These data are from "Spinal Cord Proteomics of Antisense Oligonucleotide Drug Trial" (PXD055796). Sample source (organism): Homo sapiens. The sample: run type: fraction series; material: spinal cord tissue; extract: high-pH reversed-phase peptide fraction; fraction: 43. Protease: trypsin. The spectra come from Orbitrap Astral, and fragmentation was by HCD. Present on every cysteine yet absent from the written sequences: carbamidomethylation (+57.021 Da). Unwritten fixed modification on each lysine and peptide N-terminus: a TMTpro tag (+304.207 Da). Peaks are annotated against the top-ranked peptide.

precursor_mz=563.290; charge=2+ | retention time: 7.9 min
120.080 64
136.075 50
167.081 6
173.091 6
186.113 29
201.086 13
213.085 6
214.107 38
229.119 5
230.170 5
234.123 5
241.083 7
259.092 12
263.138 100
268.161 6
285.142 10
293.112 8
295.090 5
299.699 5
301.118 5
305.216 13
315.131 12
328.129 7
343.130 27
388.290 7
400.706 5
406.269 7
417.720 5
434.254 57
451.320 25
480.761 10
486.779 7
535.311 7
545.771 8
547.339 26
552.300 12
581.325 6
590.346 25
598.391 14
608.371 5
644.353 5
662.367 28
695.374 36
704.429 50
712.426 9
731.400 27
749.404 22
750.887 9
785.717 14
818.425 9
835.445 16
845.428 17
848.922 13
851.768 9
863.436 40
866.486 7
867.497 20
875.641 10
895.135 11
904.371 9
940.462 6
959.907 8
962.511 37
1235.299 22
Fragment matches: y2 (263.14), b1 (434.25), b2 (547.34), b3 (662.37), b4 (749.40), b5 (863.44), b3-H2O (644.35), b4-H2O (731.40), b5-H2O (845.43), a5 (835.45), imm. F (120.08), whole tag (305.22)
Top candidate: ELDSNPF
Est. probability: 0.95
Lower-ranked matches: none
Chemical formula: C44[13C]7H77N9[15N]2O17
Calculated monoisotopic mass: 1124.5674 Da
Cleavages seen: 5 of 6
Protein: Pyridoxine-5'-phosphate oxidase (PNPO, Q9NVS9)
Taxon: Homo sapiens
Residues whose order the peaks leave open: P6-F7